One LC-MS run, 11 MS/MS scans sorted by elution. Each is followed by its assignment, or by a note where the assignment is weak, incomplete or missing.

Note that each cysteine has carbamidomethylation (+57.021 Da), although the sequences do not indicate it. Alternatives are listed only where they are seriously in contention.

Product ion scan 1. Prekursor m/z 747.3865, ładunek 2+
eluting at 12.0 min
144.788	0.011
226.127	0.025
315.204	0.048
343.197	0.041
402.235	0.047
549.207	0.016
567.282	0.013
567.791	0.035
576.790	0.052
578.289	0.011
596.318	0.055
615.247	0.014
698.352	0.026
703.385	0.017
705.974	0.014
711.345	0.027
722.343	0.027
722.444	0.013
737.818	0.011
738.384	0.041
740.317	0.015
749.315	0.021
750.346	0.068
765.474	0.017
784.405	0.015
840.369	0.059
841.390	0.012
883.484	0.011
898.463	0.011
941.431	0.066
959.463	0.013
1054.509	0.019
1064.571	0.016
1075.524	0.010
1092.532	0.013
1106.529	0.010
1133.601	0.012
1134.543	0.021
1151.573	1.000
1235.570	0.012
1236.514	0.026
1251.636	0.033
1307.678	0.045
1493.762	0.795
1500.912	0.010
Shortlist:
* VSGVPITEDGHPTGK (0.99)
Precursor mass error: +4.2 ppm | Organism: Phytophthora nicotianae
Labelled peaks: a4 = 315.204, b4 = 343.197, y4 = 402.235, y11-H2O++ = 567.282, y6 = 596.318, y7 = 711.345, parent-H2O++ = 738.384, y8 = 840.369, b9 = 898.463, y9 = 941.431, y10 = 1054.509, b11 = 1092.532, y11-NH3 = 1134.543, y11 = 1151.573, y13 = 1307.678, parent = 1493.762

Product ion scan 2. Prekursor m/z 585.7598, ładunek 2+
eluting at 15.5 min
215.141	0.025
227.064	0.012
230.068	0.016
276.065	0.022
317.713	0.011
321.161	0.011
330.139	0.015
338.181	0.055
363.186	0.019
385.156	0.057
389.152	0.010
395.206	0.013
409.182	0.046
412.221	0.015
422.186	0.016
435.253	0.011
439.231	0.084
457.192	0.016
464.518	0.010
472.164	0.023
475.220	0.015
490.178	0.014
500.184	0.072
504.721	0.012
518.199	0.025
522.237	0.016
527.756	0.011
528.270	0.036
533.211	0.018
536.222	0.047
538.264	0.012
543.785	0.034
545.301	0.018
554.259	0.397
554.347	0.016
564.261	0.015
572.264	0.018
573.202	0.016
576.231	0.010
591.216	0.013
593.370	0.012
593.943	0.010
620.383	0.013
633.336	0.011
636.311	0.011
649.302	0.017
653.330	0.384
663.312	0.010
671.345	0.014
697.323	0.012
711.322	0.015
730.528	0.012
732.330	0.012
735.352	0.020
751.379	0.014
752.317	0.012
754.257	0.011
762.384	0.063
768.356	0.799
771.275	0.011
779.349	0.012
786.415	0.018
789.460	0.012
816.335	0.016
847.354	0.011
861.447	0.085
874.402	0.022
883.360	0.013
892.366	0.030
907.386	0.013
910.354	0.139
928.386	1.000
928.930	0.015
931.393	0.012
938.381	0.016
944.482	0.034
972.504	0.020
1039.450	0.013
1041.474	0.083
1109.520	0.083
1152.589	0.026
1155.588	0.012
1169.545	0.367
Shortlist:
* ELCDVDTYR (0.99)
Precursor mass error: +2.4 ppm
Labelled peaks: a2 = 215.141, int CD = 276.065, y2-NH3 = 321.161, y2 = 338.181, b3-H2O = 385.156, int LCD = 389.152, y3 = 439.231, b4-H2O = 500.184, b4 = 518.199, y4 = 554.259, y5-NH3 = 636.311, y5 = 653.330, y6 = 768.356, y7 = 928.386, y8 = 1041.474

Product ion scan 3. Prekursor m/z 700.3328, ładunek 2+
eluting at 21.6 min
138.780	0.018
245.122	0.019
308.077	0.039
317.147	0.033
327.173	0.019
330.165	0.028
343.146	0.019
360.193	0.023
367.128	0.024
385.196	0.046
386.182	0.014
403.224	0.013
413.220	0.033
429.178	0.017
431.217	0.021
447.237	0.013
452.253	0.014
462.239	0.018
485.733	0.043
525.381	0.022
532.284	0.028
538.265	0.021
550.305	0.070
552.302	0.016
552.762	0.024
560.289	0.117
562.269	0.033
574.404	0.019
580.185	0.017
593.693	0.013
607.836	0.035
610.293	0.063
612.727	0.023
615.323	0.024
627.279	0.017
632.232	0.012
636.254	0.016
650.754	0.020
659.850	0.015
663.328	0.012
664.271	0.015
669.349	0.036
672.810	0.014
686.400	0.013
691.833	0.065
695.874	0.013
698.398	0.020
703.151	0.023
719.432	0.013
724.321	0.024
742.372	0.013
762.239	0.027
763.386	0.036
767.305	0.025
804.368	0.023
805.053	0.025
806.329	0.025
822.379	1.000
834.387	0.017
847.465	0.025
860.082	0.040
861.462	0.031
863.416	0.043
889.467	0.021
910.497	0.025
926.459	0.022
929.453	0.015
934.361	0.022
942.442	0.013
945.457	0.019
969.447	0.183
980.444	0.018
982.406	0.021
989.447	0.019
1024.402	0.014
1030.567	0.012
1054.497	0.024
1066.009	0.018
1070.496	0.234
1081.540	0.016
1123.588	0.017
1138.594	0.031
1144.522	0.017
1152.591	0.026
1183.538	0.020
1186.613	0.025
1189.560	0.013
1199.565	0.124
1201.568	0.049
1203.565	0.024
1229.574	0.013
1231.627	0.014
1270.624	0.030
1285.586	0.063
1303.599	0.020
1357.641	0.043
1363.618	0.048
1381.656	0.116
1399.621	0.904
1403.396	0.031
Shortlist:
* SIETFPDGYNTR (0.90)
Precursor mass error: +6.8 ppm
Labelled peaks: b3 = 330.165, a4 = 403.224, b4 = 431.217, y5 = 610.293, y7-H2O = 804.368, y7 = 822.379, y8 = 969.447, y9 = 1070.496

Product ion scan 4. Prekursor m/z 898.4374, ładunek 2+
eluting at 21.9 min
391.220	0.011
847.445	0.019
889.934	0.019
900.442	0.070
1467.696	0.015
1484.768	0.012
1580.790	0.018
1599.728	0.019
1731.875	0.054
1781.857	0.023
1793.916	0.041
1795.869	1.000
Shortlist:
* SQLGDTLSM[+15.9949]HYTGTLR (0.60)
* something else (0.40)
Labelled peaks: y7 = 847.445, parent-NH3++ = 889.934, y13 = 1467.696, y14 = 1580.790, parent = 1795.869

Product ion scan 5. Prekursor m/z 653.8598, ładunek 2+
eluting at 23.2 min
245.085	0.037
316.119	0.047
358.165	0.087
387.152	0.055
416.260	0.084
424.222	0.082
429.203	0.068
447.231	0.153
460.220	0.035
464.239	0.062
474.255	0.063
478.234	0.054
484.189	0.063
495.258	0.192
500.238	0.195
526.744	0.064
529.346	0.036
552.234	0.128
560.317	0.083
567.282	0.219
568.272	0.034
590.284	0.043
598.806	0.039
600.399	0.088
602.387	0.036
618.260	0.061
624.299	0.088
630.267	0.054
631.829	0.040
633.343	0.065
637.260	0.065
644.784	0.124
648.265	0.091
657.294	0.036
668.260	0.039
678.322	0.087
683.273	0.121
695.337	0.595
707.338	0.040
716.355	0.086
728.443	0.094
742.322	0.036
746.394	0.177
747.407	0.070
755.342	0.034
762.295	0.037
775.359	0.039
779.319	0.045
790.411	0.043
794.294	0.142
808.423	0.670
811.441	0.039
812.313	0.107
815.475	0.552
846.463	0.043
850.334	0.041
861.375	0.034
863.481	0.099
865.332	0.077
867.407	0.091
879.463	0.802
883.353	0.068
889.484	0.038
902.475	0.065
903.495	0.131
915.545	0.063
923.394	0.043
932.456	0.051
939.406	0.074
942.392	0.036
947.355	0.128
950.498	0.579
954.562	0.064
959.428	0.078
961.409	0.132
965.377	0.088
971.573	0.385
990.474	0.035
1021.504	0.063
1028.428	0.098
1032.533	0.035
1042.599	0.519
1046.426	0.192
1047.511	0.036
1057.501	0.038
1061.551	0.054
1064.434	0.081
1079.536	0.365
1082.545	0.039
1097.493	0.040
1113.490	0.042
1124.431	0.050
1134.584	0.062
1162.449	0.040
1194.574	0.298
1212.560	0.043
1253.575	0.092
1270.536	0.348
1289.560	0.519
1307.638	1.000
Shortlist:
* TYAGVSQAILQR (0.90)
Precursor mass error: +0.7 ppm
Labelled peaks: y3 = 416.260, y4 = 529.346, b7 = 707.338, y6 = 728.443, y7 = 815.475, y9 = 971.573, y10 = 1042.599

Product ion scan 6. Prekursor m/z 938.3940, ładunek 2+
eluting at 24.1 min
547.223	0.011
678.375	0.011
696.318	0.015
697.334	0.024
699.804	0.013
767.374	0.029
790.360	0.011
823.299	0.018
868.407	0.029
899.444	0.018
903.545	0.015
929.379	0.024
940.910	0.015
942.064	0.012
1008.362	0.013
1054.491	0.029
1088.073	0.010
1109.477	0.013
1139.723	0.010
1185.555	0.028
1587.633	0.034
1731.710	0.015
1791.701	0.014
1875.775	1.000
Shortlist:
* SGGSWTDMDATAEEQYK (0.90)
Precursor mass error: +5.6 ppm
Labelled peaks: y5 = 696.318, y7 = 868.407, parent-H2O++ = 929.379, b10 = 1008.362, y13 = 1587.633, y15 = 1731.710, parent = 1875.775

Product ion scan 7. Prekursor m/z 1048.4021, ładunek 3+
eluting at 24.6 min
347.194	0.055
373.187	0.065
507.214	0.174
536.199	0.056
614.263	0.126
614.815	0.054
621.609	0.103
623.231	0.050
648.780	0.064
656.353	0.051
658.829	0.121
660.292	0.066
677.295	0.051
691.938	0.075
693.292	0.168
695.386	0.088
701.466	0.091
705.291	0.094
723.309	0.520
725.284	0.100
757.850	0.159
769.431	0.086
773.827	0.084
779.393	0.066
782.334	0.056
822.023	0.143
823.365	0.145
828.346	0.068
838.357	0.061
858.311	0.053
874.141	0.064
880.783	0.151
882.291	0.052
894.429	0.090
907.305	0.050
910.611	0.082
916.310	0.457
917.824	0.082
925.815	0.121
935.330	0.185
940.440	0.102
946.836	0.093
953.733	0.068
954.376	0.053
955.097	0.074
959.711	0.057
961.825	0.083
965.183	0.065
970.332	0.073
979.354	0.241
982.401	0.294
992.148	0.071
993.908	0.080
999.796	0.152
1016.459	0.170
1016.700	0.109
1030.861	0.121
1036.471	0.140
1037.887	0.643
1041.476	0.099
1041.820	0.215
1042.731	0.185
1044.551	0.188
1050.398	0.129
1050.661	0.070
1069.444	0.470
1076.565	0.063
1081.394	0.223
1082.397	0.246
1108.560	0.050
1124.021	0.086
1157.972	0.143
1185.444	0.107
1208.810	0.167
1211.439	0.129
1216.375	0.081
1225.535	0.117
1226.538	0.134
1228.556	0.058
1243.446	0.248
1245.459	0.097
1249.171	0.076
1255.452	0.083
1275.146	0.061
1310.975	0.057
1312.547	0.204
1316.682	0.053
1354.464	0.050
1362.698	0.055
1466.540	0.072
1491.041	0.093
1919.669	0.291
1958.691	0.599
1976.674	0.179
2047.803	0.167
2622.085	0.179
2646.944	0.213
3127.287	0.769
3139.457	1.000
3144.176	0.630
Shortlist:
* VNDGICDCCDGSDEYASGVSCVSECAEK (0.90)
Precursor mass error: +8.9 ppm
Labelled peaks: y3 = 347.194, y4 = 507.214, y6-H2O = 705.291, y6 = 723.309, y14++ = 773.827, y15++ = 838.357, y8 = 982.401, parent-NH3+++ = 1042.731, y9 = 1069.444, y21++ = 1185.444, y11 = 1225.535, y11 iso1 = 1226.538, y12 = 1312.547, b18-NH3 = 1958.691

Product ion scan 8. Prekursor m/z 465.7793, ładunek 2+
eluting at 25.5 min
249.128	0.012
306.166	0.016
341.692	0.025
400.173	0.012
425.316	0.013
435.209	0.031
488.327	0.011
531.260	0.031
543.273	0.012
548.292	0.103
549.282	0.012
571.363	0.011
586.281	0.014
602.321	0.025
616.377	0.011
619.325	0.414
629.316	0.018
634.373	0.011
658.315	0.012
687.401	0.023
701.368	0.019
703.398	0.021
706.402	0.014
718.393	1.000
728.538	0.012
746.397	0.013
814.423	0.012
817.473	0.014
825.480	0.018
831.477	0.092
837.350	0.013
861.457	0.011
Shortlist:
* VIVAIEMR (0.99)
Precursor mass error: +7.8 ppm
Labelled peaks: y4-NH3 = 531.260, y4 = 548.292, y5 = 619.325, y6-NH3 = 701.368, y6 = 718.393, y7 = 831.477

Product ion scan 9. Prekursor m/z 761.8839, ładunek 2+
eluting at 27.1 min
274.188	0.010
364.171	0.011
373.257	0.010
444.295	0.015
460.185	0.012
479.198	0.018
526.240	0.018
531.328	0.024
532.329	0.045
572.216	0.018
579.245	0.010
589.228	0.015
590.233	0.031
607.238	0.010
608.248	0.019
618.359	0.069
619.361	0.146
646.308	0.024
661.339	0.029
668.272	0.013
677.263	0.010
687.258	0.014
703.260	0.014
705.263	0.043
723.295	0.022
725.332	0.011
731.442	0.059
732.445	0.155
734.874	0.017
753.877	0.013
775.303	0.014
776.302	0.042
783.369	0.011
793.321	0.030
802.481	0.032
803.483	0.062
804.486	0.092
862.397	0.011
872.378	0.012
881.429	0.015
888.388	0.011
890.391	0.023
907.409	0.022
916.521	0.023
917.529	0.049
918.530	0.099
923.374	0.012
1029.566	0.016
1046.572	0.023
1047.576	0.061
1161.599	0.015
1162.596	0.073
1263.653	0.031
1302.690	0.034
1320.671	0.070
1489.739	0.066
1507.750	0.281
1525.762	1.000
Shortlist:
* GFGTDENALSSAVVR (0.90)
Precursor mass error: +7.2 ppm
Labelled peaks: y2 = 274.188, y3 = 373.257, y4 = 444.295, b5-H2O = 460.185, y5 = 531.328, a6 = 579.245, b6-H2O = 589.228, b6 = 607.238, y6 = 618.359, y7 = 731.442, y8 = 802.481, y9 = 916.521

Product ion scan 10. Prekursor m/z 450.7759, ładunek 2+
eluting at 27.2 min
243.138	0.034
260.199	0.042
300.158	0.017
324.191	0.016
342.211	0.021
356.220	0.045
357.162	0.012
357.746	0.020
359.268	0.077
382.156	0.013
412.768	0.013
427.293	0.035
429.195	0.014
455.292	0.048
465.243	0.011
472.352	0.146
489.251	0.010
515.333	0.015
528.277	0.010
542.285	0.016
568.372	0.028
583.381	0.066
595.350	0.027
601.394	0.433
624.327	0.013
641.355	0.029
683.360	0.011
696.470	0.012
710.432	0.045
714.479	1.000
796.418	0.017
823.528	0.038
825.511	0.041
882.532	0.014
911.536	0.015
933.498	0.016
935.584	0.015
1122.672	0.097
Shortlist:
* GELELVIK (0.99)
Precursor mass error: +5.0 ppm
Labelled peaks: y2 = 260.199, b3 = 300.158, int LEL = 356.220, y6++ = 357.746, y3 = 359.268, b4 = 429.195, int LELV = 455.292, y4 = 472.352, b5 = 542.285, y5-H2O = 583.381, y5 = 601.394, b6 = 641.355, y6-H2O = 696.470, y6 = 714.479, y7-H2O = 825.511

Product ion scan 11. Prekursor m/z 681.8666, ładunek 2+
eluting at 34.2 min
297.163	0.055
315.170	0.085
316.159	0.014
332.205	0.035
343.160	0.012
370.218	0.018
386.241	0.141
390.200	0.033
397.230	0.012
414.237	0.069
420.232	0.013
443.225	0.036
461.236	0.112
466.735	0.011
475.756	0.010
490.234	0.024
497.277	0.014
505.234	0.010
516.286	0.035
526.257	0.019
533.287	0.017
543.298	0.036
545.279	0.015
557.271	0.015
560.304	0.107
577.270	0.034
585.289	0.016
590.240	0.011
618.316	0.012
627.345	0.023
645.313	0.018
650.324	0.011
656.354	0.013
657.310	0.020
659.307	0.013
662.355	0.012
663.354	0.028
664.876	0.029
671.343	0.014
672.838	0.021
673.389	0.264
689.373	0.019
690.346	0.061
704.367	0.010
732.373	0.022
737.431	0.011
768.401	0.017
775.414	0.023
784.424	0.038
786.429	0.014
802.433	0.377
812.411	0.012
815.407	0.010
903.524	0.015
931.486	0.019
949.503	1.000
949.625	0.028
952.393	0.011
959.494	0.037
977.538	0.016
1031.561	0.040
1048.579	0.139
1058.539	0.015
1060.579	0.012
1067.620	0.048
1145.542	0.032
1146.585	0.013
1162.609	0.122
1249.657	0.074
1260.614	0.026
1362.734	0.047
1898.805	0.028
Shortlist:
* LSNVFELVENAK (0.99)
Precursor mass error: -0.3 ppm
Labelled peaks: b3 = 315.170, int VEN = 343.160, a4 = 386.241, b4 = 414.237, y4-H2O = 443.225, y4 = 461.236, y8-NH3++ = 466.735, int NVFE = 490.234, b5-H2O = 543.298, y5 = 560.304, y6-NH3 = 656.354, a6 = 662.355, y6 = 673.389, b6 = 690.346, y7-H2O = 784.424, y7 = 802.433, y8-H2O = 931.486, y8 = 949.503, b9 = 1031.561, y9 = 1048.579, y10 = 1162.609, y11 = 1249.657, parent = 1362.734

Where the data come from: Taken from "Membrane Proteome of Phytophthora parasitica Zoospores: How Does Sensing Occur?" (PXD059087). Organism(s): Phytophthora nicotianae. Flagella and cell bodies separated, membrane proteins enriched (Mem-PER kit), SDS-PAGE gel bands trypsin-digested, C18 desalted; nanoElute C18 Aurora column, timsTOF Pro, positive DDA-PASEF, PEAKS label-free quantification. The sample: material: zoospore flagella membrane fraction; time: zoospore stage; medium: V8 liquid medium, then 2% water agar for 7 days, zoospores released in water; extract: membrane-enriched (Mem-PER), SDS-PAGE gel band in-gel tryptic digest. Enzyme used for proteolysis: trypsin. Spectra from timsTOF Pro.